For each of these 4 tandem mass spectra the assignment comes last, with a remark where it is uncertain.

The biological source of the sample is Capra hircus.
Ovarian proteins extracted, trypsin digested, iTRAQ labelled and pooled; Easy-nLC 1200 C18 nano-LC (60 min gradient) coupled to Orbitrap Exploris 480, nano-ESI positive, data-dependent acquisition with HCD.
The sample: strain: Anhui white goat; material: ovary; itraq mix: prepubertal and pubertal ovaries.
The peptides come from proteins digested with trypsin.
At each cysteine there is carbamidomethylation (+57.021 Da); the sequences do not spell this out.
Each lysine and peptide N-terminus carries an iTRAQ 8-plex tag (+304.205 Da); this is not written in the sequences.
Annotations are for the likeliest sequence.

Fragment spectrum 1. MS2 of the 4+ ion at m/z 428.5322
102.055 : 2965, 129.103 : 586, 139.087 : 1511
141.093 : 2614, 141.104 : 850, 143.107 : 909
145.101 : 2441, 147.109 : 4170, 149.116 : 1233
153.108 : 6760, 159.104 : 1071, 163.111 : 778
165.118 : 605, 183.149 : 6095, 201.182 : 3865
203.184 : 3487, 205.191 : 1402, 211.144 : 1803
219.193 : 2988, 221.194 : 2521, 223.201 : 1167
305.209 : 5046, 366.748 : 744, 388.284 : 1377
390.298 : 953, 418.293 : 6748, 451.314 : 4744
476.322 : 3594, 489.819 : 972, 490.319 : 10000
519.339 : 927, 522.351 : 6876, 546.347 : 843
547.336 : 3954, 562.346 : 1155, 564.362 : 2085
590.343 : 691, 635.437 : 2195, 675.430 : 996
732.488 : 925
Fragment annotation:
* 451.314 = y1
* 522.351 = y2
* 635.437 = y3
* 732.488 = y4
* 366.748 = y4 2+
* 418.293 = b1
* 547.336 = b2
* 490.319 = b3 2+
* 390.298 = a1
* 519.339 = a2
* 102.055 = imm. E
* 305.209 = whole tag
Best match: LEKPLAK
Conf.: 0.99
Explained intensity: 44% | Protein match: Antithrombin-III (SERPINC1, A0A452E4U5) | Residues whose order the peaks leave open: none

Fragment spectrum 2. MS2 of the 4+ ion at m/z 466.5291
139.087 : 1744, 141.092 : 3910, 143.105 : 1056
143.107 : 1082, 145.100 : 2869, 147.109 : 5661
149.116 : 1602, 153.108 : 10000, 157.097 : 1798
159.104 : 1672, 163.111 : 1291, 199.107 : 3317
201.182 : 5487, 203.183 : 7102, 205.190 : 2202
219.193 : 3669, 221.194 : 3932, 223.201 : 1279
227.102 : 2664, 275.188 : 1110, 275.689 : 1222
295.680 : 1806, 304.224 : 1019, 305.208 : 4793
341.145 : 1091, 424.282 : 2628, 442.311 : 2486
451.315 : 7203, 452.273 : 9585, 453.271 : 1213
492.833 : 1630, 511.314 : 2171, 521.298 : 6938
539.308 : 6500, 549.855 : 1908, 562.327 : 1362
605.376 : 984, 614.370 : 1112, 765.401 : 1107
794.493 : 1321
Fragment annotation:
* 451.315 = y1
* 442.311 = y2 2+
* 492.833 = y3 2+
* 549.855 = y4 2+
* 614.370 = y5 2+
* 452.273 = b1
* 539.308 = b2
* 765.401 = b4
* 605.376 = y5-H2O 2+
* 521.298 = b2-H2O
* 424.282 = a1
* 511.314 = a2
* 341.145 = int PEN
* 305.208 = whole tag
Best match: FSPENTKK
Conf.: 0.99
Explained intensity: 41% | Protein match: Antithrombin-III (SERPINC1, A0A452E4U5) | Residues whose order the peaks leave open: none

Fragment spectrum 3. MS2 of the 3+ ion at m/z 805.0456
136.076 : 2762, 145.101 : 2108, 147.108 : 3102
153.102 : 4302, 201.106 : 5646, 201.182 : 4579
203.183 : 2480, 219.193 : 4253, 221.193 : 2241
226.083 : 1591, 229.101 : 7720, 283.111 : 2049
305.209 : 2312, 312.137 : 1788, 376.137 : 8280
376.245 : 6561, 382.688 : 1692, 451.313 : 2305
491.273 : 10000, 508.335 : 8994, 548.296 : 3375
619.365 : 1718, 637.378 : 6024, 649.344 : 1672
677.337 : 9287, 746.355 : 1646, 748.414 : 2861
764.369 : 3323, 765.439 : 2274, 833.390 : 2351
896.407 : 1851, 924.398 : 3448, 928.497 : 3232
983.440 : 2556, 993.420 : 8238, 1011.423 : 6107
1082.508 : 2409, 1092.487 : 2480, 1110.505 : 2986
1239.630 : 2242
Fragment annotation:
* 451.313 = y1
* 508.335 = y2
* 637.378 = y3
* 765.439 = y4
* 928.497 = y5
* 376.245 = b1
* 491.273 = b2
* 548.296 = b3
* 677.337 = b4
* 764.369 = b5
* 924.398 = b6
* 1011.423 = b7
* 1110.505 = b8
* 619.365 = y3-H2O
* 748.414 = y4-NH3
* 1239.630 = y8-CH4SO
* 746.355 = b5-H2O
* 993.420 = b7-H2O
* 1092.487 = b8-H2O
* 649.344 = a4
* 896.407 = a6
* 983.440 = a7
* 1082.508 = a8
* 201.106 = int PM-CO
* 229.101 = int PM
* 376.137 = int PMM(ox)
* 136.076 = imm. Y
* 305.209 = whole tag
Best match: ADGESCSVPMM(ox)YQEGK
Conf.: 0.55
Also possible: ADGESCSVPM(ox)MYQEGK [0.45]
Protein match: Antithrombin-III (SERPINC1, A0A452E4U5)

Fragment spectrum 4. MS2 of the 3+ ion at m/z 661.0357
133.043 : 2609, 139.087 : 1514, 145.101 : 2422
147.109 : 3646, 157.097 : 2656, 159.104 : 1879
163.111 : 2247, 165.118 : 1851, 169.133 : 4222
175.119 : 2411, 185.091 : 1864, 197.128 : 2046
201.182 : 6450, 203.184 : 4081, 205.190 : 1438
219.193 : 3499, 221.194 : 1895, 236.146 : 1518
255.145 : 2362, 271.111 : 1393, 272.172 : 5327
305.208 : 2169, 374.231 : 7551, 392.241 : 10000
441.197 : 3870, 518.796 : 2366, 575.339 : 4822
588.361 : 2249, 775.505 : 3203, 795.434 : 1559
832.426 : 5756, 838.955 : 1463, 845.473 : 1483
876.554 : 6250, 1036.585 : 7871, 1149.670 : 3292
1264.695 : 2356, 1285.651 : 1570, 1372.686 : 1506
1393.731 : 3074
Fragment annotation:
* 175.119 = y1
* 272.172 = y2
* 775.505 = y4
* 876.554 = y5
* 1036.585 = y6
* 518.796 = y6 2+
* 1149.670 = y7
* 575.339 = y7 2+
* 1264.695 = y8
* 1393.731 = y9
* 795.434 = y11 2+
* 392.241 = b1
* 588.361 = b3
* 832.426 = b5
* 255.145 = y2-NH3
* 169.133 = int PV-CO
* 197.128 = int PV
* 441.197 = int PVED
* 133.043 = imm. C(cam)
Best match: SPVEDICTAKPR
Conf.: 0.99
Explained intensity: 58% | Protein match: Antithrombin-III (SERPINC1, A0A452E4U5) | Residues whose order the peaks leave open: P2-V3, A9-K10